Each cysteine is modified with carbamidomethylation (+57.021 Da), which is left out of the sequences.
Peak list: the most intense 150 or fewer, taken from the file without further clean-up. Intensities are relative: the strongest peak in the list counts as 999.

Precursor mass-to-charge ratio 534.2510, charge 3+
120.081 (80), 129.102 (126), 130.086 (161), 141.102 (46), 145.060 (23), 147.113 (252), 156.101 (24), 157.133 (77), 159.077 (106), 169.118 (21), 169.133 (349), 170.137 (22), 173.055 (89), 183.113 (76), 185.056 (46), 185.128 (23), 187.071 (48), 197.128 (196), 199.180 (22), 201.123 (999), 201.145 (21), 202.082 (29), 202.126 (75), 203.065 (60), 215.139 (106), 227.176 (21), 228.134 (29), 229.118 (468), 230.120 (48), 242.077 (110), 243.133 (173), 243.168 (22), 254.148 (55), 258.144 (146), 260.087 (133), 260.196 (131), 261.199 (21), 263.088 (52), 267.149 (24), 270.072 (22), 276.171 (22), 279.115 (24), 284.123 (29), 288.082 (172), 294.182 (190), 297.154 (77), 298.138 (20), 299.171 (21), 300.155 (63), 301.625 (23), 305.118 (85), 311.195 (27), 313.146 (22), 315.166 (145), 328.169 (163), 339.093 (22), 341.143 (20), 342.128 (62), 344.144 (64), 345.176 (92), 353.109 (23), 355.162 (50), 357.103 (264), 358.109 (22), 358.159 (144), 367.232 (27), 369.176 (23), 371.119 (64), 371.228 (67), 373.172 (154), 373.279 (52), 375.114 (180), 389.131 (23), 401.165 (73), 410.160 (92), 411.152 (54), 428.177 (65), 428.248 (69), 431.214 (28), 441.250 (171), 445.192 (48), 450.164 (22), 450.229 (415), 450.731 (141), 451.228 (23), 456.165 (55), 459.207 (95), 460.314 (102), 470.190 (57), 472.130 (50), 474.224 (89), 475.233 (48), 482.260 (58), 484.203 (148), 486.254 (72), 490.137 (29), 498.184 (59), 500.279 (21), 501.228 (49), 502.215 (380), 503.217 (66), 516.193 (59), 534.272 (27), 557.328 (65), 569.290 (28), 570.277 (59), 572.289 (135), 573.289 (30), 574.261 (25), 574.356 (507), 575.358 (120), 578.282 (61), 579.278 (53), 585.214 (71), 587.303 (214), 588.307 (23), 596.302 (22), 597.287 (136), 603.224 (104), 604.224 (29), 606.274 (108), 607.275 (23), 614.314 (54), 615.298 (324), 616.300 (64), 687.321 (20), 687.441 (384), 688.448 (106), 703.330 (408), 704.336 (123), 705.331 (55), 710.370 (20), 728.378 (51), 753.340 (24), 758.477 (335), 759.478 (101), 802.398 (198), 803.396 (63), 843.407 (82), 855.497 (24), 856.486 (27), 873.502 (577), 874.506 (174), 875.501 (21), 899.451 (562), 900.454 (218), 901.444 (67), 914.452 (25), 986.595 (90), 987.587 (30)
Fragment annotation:
120.081 → immonium F
129.102 → y1-H2O
130.086 → y1-NH3
147.113 → y1
201.123 → a2
202.126 → a2 iso1
229.118 → b2
230.120 → b2 iso1
242.077 → int GDS-H2O
260.087 → int GDS
276.171 → y2-H2O
288.082 → int DGD
294.182 → y2
328.169 → int PVM
344.144 → b3
373.172 → a4
375.114 → int DGDS
401.165 → b4
441.250 → y3
450.229 → y7++
450.731 → y7++ iso1
451.228 → y7++ iso2
459.207 → int PVMM
498.184 → b5-H2O
516.193 → b5
572.289 → y4
573.289 → y4 iso1
585.214 → b6-H2O
603.224 → b6
604.224 → b6 iso1
606.274 → int PVMMF
607.275 → int PVMMF iso1
703.330 → y5
704.336 → y5 iso1
802.398 → y6
803.396 → y6 iso1
899.451 → y7
900.454 → y7 iso1
Shortlist:
* DIDGDSVPVMMFFK - 99%
Elemental formula: C72H109N15O22S2
Monoisotopic mass: 1599.7313 Da
Precursor mass error: -0.1 ppm
Matched intensity: 42%
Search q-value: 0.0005
Protein: Translationally-controlled tumor protein homolog (PSYICH_LOCUS9064, A0A9P0GB22)
Residues: 151-164
Measured neutral mass: 1599.731 Da

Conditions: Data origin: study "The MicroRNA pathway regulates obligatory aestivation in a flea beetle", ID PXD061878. The sample under study is from Psylliodes chrysocephalus. Enzyme: trypsin. Instrument used: Q Exactive. Fragmentation used: HCD.